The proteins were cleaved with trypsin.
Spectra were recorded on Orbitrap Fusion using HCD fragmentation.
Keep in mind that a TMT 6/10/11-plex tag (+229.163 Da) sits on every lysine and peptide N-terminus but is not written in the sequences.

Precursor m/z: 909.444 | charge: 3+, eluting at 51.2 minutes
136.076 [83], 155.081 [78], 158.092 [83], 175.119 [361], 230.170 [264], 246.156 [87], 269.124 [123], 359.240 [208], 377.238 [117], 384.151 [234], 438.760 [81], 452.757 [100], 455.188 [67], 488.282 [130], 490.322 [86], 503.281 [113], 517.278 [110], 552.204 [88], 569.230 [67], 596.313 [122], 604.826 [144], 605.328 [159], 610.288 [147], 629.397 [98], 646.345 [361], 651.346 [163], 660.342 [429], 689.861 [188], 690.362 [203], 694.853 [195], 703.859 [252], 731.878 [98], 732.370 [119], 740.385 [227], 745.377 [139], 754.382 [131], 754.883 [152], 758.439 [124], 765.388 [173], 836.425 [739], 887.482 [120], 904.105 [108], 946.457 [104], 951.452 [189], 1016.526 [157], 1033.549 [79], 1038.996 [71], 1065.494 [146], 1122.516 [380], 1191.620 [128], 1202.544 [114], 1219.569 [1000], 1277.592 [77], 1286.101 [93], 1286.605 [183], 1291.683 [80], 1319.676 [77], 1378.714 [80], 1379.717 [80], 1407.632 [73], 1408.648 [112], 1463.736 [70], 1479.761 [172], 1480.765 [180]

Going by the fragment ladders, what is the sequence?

The neutral mass calculated from the precursor m/z 909.444 and charge 3+ is 2725.310 Da.

The y series goes from the C-terminus, and its starting value is water plus a proton (19.018):
y1 175.119: +156.101 = R
y2 246.156: +71.037 = A
y3 359.240: +113.084 = L/I
y4 488.282: +129.042 = E
y5 651.346: +163.064 = Y
y6 765.388: +114.042 = N
y7 836.425: +71.037 = A
y8 951.452: +115.027 = D
y9 1065.494: +114.042 = N
y10 1122.516: +57.022 = G
y11 1219.569: +97.053 = P
The whole peptide (MH+) lies 1506.75 above the last y ion, matching a stretch that the mass alone does not identify

Starting from a proton (1.007), the b series reads from the N-terminus:
b1 377.238: +376.231 = F with the terminal +229.16
b2 490.322: +113.084 = L/I
b? 1033.549: +543.227 = a stretch that the mass alone does not identify
b? 1191.620: +158.071 = a gap that may be A + S, or G + T (this step gives no order)
b? 1319.676: +128.056 = Q

Joining the ladders at b 1319.676 and y 1219.569: 188.08 = a gap that may be G + M, or S + T (this step gives no order)

Putting the steps together: FL[gap 543.227][gap 158.071]Q[gap 188.08]PGNDANYELAR. This is not a full sequence. L is written for L/I.

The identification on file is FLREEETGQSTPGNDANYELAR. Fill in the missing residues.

- REEE: calculated 543.229, observed 543.227
- TG: calculated 158.069, observed 158.071
- ST: calculated 188.080, observed 188.08
Calculated mass 2725.315 Da; observed 2725.310 Da.

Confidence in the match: 99%
What each peak is:
136.076,Y immonium
155.081,int. PG
158.092,y1-NH3
175.119,y1
230.170,intact tag
246.156,y2
269.124,int. PGN
359.240,y3
377.238,b1
384.151,int. PGND
452.757,b5²⁺
455.188,int. PGNDA
488.282,y4
490.322,b2
517.278,b6²⁺
569.230,int. PGNDAN
596.313,b8²⁺
610.288,y11²⁺
629.397,b3-NH3
651.346,y5
660.342,b9²⁺
694.853,b10-H2O²⁺
703.859,b10²⁺
745.377,b11-H2O²⁺
754.382,b11²⁺
754.883,b11²⁺ isotope
758.439,b4-NH3
765.388,y6
836.425,y7
887.482,b5-NH3
951.452,y8
1016.526,b6-NH3
1033.549,b6
1065.494,y9
1122.516,y10
1191.620,b8
1202.544,y11-NH3
1219.569,y11
1291.683,a9
1319.676,b9